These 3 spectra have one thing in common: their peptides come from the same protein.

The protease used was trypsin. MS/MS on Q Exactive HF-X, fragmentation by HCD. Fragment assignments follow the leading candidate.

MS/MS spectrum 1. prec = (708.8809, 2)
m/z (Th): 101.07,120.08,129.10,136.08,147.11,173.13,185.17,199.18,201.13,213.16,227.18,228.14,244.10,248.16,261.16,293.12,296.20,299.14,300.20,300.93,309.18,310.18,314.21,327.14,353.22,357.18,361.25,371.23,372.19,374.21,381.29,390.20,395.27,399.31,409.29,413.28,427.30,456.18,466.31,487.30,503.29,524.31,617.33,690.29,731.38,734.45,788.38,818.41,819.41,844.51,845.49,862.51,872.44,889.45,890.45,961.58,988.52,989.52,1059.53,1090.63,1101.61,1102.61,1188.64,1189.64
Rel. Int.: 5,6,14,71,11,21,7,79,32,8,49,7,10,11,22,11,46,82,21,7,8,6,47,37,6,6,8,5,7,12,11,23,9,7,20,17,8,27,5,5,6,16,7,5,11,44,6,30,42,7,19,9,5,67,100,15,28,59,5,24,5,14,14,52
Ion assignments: 101.07 imm Q, 129.10 y1-H2O, 136.08 imm Y, 147.11 y1, 248.16 y2, 299.14 a2, 327.14 b2, 357.18 internal-EVQ, 361.25 y3, 374.21 internal-PIY, 456.18 b3, 487.30 internal-PIYI, 524.31 y4, 734.45 y6, 844.51 y7-H2O, 845.49 y7-NH3, 862.51 y7, 961.58 y8, 1090.63 y9
First choice: YYEVQPIYITK [confident, 99%]
Probably co-isolated: LLSLVASNNIEGGK/2 at m/z 707.91, with 227.18 b2, 261.16 y3, 314.21 b3, 390.20 y4, 427.30 b4, 503.29 y5, 617.33 y6, 731.38 y7, 818.41 y8, 889.45 y9, 988.52 y10, 1101.61 y11, 1188.64 y12

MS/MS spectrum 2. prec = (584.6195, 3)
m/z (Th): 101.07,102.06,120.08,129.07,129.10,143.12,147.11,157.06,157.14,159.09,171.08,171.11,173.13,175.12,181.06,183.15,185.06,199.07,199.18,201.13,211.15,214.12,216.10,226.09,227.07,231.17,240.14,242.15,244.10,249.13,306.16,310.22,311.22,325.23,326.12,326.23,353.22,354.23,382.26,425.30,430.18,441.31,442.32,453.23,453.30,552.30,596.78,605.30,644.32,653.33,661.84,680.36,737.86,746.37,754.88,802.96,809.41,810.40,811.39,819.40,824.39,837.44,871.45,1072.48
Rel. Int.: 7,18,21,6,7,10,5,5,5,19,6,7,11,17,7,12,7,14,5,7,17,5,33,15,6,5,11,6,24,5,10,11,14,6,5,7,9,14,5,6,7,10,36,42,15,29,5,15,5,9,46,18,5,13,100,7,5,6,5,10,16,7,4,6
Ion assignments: 101.07 imm Q, 102.06 imm E, 120.08 imm F, 159.09 imm W, 175.12 y1, 216.10 a2, 226.09 b2-H2O, 227.07 b2-NH3, 244.10 b2, 306.16 y2, 430.18 b3, 453.23 y3, 552.30 y4, 596.78 y9-NH3++, 605.30 y9++, 653.33 y10-NH3++, 661.84 y10++, 680.36 y5, 746.37 y11-NH3++, 754.88 y11++, 809.41 y6, 819.40 y12++, 1072.48 b8
First choice: NEWLRDEEQVFMR [confident, 99%]

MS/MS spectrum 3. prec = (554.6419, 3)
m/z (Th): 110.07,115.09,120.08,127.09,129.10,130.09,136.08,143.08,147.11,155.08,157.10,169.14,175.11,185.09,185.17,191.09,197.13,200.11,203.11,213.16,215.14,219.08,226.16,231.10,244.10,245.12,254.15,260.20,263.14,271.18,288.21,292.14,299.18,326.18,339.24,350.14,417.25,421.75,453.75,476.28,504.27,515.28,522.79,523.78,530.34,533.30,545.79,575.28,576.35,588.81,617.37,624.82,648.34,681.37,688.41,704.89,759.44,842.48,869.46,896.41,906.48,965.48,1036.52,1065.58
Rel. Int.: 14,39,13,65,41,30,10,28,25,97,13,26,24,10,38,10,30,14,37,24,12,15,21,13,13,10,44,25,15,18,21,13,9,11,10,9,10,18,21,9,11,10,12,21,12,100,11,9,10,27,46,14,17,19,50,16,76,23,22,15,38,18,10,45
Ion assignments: 110.07 imm H, 127.09 a2, 129.10 y1-H2O, 130.09 y1-NH3, 147.11 y1, 155.08 b2, 226.16 a3, 254.15 b3, 260.20 y2, 326.18 internal-EPV, 533.30 y9++, 588.81 y10-H2O++, 648.34 y11++, 704.89 y12++, 869.46 y7, 1065.58 y9
First choice: GPVLTEPVTNHEQLK [confident, 99%]
Probably co-isolated: TTM[Oxidation]AASLELR/2 at m/z 554.80, with 203.11 b2, 288.21 y2, 350.14 b3, 417.25 y3, 530.34 y4, 617.37 y5, 688.41 y6, 759.44 y7, 906.48 y8

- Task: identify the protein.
  D-alanine--D-alanine ligase (ddl, A0AAW9JSS1, Carnobacterium maltaromaticum).

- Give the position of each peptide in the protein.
  YYEVQPIYITK (32-42), GPVLTEPVTNHEQLK (49-63), NEWLRDEEQVFMR (155-167).

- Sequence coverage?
  Covered residues: 39/359 (11%).